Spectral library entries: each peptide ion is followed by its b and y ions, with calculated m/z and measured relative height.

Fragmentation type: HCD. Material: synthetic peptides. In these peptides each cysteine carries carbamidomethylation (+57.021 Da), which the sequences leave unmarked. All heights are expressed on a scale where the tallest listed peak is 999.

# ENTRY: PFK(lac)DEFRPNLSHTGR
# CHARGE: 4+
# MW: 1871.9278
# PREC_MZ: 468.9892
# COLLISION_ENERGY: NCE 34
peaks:
175.119: 999 (y1)
232.140: 295 (y2)
235.627: 167 (y4(2+))
245.128: 114 (b2)
333.188: 612 (y3)
395.548: 92 (y10(3+))
445.245: 135 (b3)
470.247: 450 (y4)
557.279: 197 (y5)
560.271: 138 (b4)
592.818: 318 (y10(2+))
602.293: 511 (b9(2+))
657.339: 233 (y11(2+))
714.853: 992 (y12(2+))
814.911: 638 (y13(2+))
881.459: 227 (y8)
END

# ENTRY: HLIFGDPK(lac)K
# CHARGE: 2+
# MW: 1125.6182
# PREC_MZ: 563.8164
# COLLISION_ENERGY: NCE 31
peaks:
147.113: 433 (y1)
251.150: 955 (b2)
342.179: 114 (b6(2+))
347.229: 186 (y2)
364.234: 175 (b3)
444.282: 999 (y3)
495.287: 37 (y8(2+))
559.309: 38 (y4)
568.324: 83 (b5)
616.330: 90 (y5)
683.351: 181 (b6)
763.398: 254 (y6)
876.483: 448 (y7)
989.567: 138 (y8)
END

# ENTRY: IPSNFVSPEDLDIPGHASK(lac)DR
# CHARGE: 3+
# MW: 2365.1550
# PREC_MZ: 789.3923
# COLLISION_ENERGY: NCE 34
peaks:
175.119: 122 (y1)
211.144: 83 (b2)
290.146: 14 (y2)
298.176: 26 (b3)
393.199: 156 (y6(2+))
412.219: 34 (b4)
421.709: 64 (y7(2+))
470.236: 415 (y8(2+))
490.262: 11 (y3)
526.778: 95 (y9(2+))
559.287: 48 (b5)
577.294: 114 (y4)
640.833: 18 (y11(2+))
648.331: 193 (y5)
658.356: 115 (b6)
698.347: 10 (y12(2+))
745.388: 70 (b7)
785.390: 56 (y6)
811.394: 108 (y14(2+))
842.411: 138 (y7)
854.910: 114 (y15(2+))
895.441: 27 (b17(2+))
904.445: 28 (y16(2+))
939.464: 999 (y8)
971.483: 26 (b9)
977.979: 12 (y17(2+))
1052.548: 139 (y9)
1086.510: 82 (b10)
1167.575: 80 (y10)
1280.659: 30 (y11)
1314.621: 97 (b12)
1395.686: 27 (y12)
1427.705: 16 (b13)
1621.782: 55 (y14)
1708.814: 42 (y15)
END

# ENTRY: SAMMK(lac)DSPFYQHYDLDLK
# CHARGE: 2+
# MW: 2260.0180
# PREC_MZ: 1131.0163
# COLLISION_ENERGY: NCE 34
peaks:
147.113: 661 (y1)
159.076: 321 (b2)
260.197: 647 (y2)
290.117: 999 (b3)
903.457: 652 (y7)
1438.700: 577 (y11)
END

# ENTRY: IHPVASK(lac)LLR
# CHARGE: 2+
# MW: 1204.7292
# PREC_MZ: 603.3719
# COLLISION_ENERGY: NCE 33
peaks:
175.119: 47 (y1)
251.150: 373 (b2)
288.203: 8 (y2)
348.203: 5 (b3)
401.287: 6 (y3)
478.300: 49 (y8(2+))
546.830: 32 (y9(2+))
601.403: 4 (y4)
688.435: 22 (y5)
759.472: 82 (y6)
858.541: 44 (y7)
955.594: 999 (y8)
END